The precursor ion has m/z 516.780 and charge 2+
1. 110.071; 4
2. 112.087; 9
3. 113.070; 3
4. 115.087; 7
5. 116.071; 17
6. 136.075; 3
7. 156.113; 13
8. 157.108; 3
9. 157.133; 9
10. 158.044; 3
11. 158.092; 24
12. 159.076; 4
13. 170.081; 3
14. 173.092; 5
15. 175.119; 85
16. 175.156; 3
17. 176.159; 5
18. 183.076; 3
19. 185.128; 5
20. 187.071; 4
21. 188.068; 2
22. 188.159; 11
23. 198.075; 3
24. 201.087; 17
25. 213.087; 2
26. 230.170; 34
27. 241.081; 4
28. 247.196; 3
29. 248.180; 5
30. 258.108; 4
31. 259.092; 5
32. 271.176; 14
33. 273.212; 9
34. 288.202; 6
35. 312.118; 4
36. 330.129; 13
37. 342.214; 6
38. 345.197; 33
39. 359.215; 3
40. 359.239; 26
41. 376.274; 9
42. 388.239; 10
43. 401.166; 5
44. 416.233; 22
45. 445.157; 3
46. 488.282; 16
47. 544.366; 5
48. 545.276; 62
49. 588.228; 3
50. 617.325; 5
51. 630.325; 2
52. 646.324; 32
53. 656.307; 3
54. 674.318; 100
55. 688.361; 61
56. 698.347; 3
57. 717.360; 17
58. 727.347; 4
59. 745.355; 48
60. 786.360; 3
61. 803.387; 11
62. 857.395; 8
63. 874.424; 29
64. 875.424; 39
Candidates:
1. (tmt)-DAEEALR [0.99]
Monoisotopic mass: 1031.5450 Da | Share of listed intensity explained: 75% | Cleavages seen: 6 of 6 | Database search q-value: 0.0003 | Taxon: Homo sapiens | Observed mass: 1031.545 Da | Order not fixed by the main ion series: none
Assignments:
  112.087 imm. R-NH3
  157.108 y1-H2O
  157.133 int. AL-CO
  158.092 y1-NH3
  173.092 int. AE-CO
  175.119 y1
  183.076 int. AE-H2O
  185.128 int. AL
  201.087 int. AE
  230.170 tag ion
  241.081 int. EE-H2O
  259.092 int. EE
  271.176 y2-NH3
  288.202 y2
  312.118 int. AEE-H2O
  330.129 int. AEE
  342.214 y3-NH3
  345.197 b1
  359.239 y3
  388.239 a2
  401.166 int. AEEA
  416.233 b2
  488.282 y4
  545.276 b3
  617.325 y5
  646.324 a4
  656.307 b4-H2O
  674.318 b4
  688.361 y6
  717.360 a5
  727.347 b5-H2O
  745.355 b5

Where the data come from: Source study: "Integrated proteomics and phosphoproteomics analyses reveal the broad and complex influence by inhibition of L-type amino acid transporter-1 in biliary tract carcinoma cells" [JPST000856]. In terms of species, the sample is from Homo sapiens. Sample conditions: strain: KKU-100; material: biliary tract cancer cells; extract: whole proteome. Digestion was done with trypsin. Acquisition instrument: Q Exactive.